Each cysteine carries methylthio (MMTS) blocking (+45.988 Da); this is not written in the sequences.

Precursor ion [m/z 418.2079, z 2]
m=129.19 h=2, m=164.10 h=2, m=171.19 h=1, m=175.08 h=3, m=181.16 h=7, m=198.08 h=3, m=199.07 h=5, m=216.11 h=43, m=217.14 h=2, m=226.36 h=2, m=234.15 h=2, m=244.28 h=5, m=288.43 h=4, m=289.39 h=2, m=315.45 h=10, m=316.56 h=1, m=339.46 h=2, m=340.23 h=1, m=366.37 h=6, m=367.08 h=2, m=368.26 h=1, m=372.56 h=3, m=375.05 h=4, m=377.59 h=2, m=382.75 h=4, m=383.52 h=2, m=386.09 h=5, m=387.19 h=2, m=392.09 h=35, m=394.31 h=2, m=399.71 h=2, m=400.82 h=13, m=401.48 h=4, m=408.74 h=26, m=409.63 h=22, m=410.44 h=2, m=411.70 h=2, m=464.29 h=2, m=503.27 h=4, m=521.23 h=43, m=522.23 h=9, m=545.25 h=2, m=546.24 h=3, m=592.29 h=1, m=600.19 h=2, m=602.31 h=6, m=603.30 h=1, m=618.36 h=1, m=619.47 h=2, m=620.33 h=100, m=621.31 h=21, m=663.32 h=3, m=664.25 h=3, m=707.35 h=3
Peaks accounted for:
y2 +PK	244.28
y4 +CK	521.23
y5 +V	620.33
b2 +SQ	216.11
b3 +V	315.45
b4 +C	464.29
b2-H2O	198.08
b2-NH3	199.07
y4 13C	522.23
y5 13C	621.31
Likeliest peptide: SQVCKPK
Posterior probability: 0.90
Not ruled out: none close
Calculated mass: 834.4092 Da; Mass error: -9.5 ppm; Cleavages seen: 4 of 6; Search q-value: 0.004; Organism: Bemisia tabaci; Residues the ladder does not order: S1-Q2, P6-K7

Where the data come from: The specimen is from Bemisia tabaci. Sample details: material: whole adult insects; medium: cotton seedlings. The protease here was trypsin. Mass spectrometer: LTQ Orbitrap Velos. The fragment scans are low resolution (about ±0.5 m/z).